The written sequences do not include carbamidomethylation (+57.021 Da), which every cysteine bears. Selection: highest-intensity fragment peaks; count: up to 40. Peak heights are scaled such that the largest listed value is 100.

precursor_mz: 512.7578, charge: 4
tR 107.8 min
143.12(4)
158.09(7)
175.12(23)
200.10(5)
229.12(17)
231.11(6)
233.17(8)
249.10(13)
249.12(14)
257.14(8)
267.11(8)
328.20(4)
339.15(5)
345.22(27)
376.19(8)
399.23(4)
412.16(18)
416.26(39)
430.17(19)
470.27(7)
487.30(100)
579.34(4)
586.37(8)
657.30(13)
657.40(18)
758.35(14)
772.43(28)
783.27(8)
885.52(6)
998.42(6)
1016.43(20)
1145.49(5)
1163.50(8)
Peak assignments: 175.12 is y1; 345.22 is y3; 416.26 is y4; 487.30 is y5; 586.37 is y6; 657.40 is y7; 772.43 is y8; 885.52 is y9; 267.11 is b2; 430.17 is b3; 657.30 is b5; 758.35 is b6; 1016.43 is b8; 1163.50 is b9; 158.09 is y1-17; 328.20 is y3-17; 470.27 is y5-17; 249.10 is b2-18; 412.16 is b3-18; 998.42 is b8-18; 1145.49 is b9-18; 200.10 is internal AAG; 229.12 is internal ID; 376.19 is internal FID
Ranked matches:
#1 EHYLNTEEFIDAVAAGLR (99%)
Modified residues: none
Precursor mass error: +0.5 ppm
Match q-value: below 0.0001
Order not shown by the fragments: E1-H2, L4-N5, G16-L17

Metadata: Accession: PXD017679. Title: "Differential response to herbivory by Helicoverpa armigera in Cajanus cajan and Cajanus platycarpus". Material from Cajanus cajan was analysed. Sample details: material: leaf. Protease for the digest: trypsin. Analysis was carried out on Q Exactive HF.